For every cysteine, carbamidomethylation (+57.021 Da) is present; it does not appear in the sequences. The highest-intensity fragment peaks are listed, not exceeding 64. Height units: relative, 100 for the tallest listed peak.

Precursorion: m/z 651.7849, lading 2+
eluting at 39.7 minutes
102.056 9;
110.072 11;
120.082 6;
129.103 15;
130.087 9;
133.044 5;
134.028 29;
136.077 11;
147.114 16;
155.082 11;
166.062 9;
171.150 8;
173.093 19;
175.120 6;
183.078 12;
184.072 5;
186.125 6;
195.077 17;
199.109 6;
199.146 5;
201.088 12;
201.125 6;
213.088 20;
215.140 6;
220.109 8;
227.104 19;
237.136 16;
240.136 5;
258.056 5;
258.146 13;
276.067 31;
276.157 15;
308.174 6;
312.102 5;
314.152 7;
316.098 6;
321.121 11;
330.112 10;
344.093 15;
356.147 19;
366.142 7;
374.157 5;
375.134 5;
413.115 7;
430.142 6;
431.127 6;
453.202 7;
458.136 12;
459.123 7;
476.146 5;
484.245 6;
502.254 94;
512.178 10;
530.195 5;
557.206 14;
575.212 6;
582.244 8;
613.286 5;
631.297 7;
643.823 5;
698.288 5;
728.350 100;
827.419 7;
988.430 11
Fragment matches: y(1) 147.114, y(2) 276.157, y(4) 502.254, y(5) 631.297, y(6) 728.350, y(7) 827.419, b(2) 201.088, b(4) 476.146, b(5) 575.212, y(1)-H2O 129.103, y(1)-NH3 130.087, y(2)-H2O 258.146, y(4)-H2O 484.245, y(5)-H2O 613.286, b(2)-H2O 183.078, b(4)-H2O 458.136, b(4)-NH3 459.123, b(5)-H2O 557.206, a(1) 102.056, a(2) 173.093, internal-PE-CO 199.109, internal-PE 227.104, internal-CN[Deamidated] 276.067, internal-EPE 356.147, internal-CN[Deamidated]V 375.134, internal-PEPE 453.202, internal-PEPEE 582.244, immonium C(cam) 133.044
Likeliest peptide: EACN[Deamidated]VPEPEEK (99%)
Modified residues: deamidation on N4 | Mass error: +8.2 ppm | Bond coverage: 7 of 10 | Organism: Homo sapiens | Precursor neutral mass: 1301.555 Da | Order taken from the database: E1-A2, C3-N4, P8-E9

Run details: Sample from Homo sapiens. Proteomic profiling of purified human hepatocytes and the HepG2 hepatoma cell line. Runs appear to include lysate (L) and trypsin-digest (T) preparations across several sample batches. Sample conditions: method: Q Exactive, LC-MS/MS. The proteins underwent trypsin digestion. The peptide ions were fragmented by HCD.